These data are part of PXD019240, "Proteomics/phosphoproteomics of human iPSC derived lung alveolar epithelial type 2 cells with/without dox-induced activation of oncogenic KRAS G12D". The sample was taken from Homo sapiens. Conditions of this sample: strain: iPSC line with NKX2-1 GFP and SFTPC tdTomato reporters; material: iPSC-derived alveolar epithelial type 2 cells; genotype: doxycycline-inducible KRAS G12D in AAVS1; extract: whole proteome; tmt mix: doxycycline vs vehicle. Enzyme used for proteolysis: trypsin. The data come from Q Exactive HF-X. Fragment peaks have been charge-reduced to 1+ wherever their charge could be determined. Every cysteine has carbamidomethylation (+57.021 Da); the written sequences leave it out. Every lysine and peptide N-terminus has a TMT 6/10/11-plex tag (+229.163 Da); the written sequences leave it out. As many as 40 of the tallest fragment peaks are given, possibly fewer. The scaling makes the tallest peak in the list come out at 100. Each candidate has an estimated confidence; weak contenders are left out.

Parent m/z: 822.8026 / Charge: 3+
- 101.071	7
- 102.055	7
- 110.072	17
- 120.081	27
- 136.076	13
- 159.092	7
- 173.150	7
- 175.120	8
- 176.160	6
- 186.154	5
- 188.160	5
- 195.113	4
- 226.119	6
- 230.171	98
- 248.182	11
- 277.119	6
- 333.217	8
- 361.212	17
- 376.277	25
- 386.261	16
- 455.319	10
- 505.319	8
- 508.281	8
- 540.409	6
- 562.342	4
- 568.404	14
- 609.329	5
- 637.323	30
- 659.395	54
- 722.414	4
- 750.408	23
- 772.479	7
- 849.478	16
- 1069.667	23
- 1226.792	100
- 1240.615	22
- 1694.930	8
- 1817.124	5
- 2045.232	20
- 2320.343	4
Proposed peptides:
1) MFEIVFEDPKIPGEK - 0.99
Modifications: only the fixed ones | Elemental formula: C107[13C]12H187N20[15N]3O30S | Calculated monoisotopic mass: 2465.3849 Da | Residues whose order the peaks leave open: F6-D8, P9-K10
Peak labels:
- 376.277: y1
- 505.319: y2
- 562.342: y3
- 659.395: y4
- 772.479: y5
- 1226.792: y7
- 361.212: b1
- 508.281: b2
- 637.323: b3
- 750.408: b4
- 849.478: b5
- 1240.615: b8
- 1694.930: b10
- 333.217: a1
- 609.329: a3
- 722.414: a4
- 277.119: int(FE)
- 455.319: int(PK)
- 568.404: int(PKI)
- 102.055: imm E
- 120.081: imm F
- 230.171: tag ion